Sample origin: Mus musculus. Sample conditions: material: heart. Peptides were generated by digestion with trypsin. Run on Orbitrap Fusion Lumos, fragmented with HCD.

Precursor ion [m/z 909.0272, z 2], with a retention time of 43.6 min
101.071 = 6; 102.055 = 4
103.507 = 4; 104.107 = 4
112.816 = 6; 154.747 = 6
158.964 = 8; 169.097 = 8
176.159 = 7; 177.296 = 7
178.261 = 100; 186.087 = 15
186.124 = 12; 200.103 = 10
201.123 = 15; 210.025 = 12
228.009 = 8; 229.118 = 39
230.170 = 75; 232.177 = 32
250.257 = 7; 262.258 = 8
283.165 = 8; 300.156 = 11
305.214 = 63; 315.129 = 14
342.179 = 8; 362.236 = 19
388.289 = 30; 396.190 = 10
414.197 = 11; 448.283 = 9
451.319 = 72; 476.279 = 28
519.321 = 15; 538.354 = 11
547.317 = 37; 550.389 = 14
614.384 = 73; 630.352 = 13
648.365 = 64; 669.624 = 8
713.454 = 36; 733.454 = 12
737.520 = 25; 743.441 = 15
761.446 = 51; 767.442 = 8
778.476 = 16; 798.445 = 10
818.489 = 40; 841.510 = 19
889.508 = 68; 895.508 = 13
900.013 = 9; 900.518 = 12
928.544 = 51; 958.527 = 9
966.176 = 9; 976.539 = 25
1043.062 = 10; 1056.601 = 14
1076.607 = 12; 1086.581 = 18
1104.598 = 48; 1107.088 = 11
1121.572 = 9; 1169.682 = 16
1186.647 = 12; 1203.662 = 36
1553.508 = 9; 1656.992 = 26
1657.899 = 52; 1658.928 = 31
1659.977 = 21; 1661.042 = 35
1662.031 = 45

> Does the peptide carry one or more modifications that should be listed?
Yes. Reportable: a TMTpro tag on the N-terminus and a TMTpro tag on K10.

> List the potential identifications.
(tmtpro)-GNATLQSQVK(tmtpro)Y
Conf.: firm
Other possibilities: none in contention

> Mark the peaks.
y2 at 614.384 | y3 at 713.454 | y4 at 841.510 | y5 at 928.544 | y6 at 1056.601 | y7 at 1169.682 | b1 at 362.236 | b2 at 476.279 | b3 at 547.317 | b4 at 648.365 | b5 at 761.446 | b6 at 889.508 | b7 at 976.539 | b8 at 1104.598 | b9 at 1203.662 | b10^2+ at 818.489 | b4-18 at 630.352 | b5-18 at 743.441 | b7-18 at 958.527 | b8-18 at 1086.581 | b9-17 at 1186.647 | a2 at 448.283 | a3 at 519.321 | a5 at 733.454 | a8 at 1076.607 | precursor-18^2+ at 900.013 | precursor-17^2+ at 900.518 | internal-NA at 186.087 | imm. Q at 101.071 | cleaved tag at 305.214

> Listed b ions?
b1, b2, b3, b4, b5, b6, b7, b8, b9 and b10.

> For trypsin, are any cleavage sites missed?
1, after K10.

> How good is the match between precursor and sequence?
Since the calculated m/z is 909.0243, the error works out to +3.2 ppm.

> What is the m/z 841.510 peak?
It is y4 at m/z 841.510: the last 4 residues (QVKY), charge 1+.